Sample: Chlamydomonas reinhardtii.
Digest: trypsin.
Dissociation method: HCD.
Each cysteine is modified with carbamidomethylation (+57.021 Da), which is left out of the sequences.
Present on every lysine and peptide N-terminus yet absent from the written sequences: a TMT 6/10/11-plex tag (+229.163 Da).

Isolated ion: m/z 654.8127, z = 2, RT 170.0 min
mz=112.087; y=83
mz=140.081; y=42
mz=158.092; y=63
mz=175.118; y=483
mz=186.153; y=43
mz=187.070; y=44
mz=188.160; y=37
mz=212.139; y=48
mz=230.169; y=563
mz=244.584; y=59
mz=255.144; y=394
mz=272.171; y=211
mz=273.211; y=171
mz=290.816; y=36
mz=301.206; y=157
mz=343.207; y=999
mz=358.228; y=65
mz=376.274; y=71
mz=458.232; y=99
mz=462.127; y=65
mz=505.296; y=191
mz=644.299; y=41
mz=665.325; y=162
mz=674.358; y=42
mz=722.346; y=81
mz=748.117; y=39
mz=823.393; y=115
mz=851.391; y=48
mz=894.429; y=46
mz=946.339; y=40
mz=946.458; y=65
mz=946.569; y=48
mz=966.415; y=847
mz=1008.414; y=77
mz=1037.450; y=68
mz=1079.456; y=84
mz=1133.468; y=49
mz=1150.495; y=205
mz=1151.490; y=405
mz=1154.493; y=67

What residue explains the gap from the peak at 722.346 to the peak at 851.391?
The residue mass of glutamate (E) is 129.043, which matches the gap of 129.045.

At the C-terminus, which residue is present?
R = arginine.

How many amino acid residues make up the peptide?
Residue count: 10.

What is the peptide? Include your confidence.
AGFCGEDAPR
Confidence: confident, 99%

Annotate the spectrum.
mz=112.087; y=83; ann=imm R-NH3
mz=140.081; y=42; ann=?
mz=158.092; y=63; ann=y1-NH3
mz=175.118; y=483; ann=y1
mz=186.153; y=43; ann=?
mz=187.070; y=44; ann=GE internal
mz=188.160; y=37; ann=?
mz=212.139; y=48; ann=?
mz=230.169; y=563; ann=tag ion
mz=244.584; y=59; ann=?
mz=255.144; y=394; ann=y2-NH3
mz=272.171; y=211; ann=y2
mz=273.211; y=171; ann=a1
mz=290.816; y=36; ann=?
mz=301.206; y=157; ann=b1
mz=343.207; y=999; ann=y3
mz=358.228; y=65; ann=b2
mz=376.274; y=71; ann=?
mz=458.232; y=99; ann=y4
mz=462.127; y=65; ann=CGED internal
mz=505.296; y=191; ann=b3
mz=644.299; y=41; ann=y6
mz=665.325; y=162; ann=b4
mz=674.358; y=42; ann=?
mz=722.346; y=81; ann=b5
mz=748.117; y=39; ann=?
mz=823.393; y=115; ann=a6
mz=851.391; y=48; ann=b6
mz=894.429; y=46; ann=?
mz=946.339; y=40; ann=?
mz=946.458; y=65; ann=?
mz=946.569; y=48; ann=?
mz=966.415; y=847; ann=b7
mz=1008.414; y=77; ann=y9
mz=1037.450; y=68; ann=b8
mz=1079.456; y=84; ann=?
mz=1133.468; y=49; ann=?
mz=1150.495; y=205; ann=?
mz=1151.490; y=405; ann=?
mz=1154.493; y=67; ann=?

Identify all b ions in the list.
b1, b2, b3, b4, b5, b6, b7 and b8.